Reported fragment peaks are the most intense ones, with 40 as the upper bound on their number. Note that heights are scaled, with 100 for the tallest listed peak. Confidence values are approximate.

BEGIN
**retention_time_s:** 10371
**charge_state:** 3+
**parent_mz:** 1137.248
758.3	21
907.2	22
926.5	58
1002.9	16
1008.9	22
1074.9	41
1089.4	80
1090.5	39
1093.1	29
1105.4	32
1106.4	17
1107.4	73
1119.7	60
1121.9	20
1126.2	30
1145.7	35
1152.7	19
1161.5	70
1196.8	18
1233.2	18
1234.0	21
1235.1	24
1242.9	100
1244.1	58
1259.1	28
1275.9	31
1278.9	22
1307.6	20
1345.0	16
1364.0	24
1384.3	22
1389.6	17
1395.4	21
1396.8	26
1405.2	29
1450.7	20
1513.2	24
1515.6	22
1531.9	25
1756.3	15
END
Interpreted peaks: 758.3 [y7] | 907.2 [b7] | 926.5 [y9] | 1002.9 [b19-H2O 2+] | 1089.4 [y10] | 1090.5 [y10 13C] | 1107.4 [b9] | 1161.5 [b22 2+] | 1242.9 [b23 2+] | 1307.6 [b11] | 1389.6 [b27-H2O 2+] | 1513.2 [b29 2+] | 1515.6 [y15]
Proposed peptides: {"[+229.1629]-ASN[+0.9840]GM[+15.9949]EASITVTVTGTQGANLAYPAGSTQPIR": "45%"}

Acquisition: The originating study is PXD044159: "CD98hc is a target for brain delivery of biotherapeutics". In terms of species, the sample is from Homo sapiens. The protease here was trypsin. Instrument: Orbitrap Fusion (fragmentation by CID). The fragment scans are low resolution (about ±0.5 m/z).